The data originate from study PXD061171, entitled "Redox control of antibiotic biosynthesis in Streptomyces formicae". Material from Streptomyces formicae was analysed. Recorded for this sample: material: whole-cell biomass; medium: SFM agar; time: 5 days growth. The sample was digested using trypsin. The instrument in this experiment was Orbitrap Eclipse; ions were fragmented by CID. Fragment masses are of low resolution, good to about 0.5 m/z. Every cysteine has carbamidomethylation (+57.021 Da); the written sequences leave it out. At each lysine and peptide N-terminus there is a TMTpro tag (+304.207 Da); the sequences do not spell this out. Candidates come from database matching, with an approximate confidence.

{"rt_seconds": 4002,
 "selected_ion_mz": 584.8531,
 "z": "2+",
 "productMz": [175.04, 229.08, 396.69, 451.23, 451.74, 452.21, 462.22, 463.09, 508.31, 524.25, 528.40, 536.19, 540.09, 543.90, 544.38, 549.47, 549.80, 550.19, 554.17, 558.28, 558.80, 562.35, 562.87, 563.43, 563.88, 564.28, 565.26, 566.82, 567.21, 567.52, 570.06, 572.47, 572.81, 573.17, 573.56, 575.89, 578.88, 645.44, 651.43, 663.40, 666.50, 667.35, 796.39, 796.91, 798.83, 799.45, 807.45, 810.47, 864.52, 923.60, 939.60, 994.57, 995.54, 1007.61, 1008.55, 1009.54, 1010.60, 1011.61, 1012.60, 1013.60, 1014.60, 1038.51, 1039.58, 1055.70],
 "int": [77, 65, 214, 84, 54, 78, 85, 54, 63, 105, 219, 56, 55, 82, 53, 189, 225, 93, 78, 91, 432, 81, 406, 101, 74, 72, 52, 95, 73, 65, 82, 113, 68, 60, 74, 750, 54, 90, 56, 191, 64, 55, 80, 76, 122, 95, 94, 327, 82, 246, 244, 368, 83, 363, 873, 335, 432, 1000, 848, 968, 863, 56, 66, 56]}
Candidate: GTVTFLAR (90%)
Modified residues: only the fixed ones | Formula: C47[13C]7H90N12[15N]2O14 | Intensity explained: 19% | Bonds covered: 6 of 7 | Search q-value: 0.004 | Organism: Streptomyces formicae | Observed mass: 1167.692 Da | Residues the ladder does not order: T2-V3
Explained peaks:
* 575.89 = prec-H2O++
* 994.57 = b7
* 810.47 = b5
* 923.60 = b6
* 663.40 = b4
* 807.45 = y7
* 645.44 = b4-H2O
* 995.54 = b7 isotope
* 562.35 = b3
* 175.04 = y1
* 229.08 = y2-NH3
* 544.38 = b3-H2O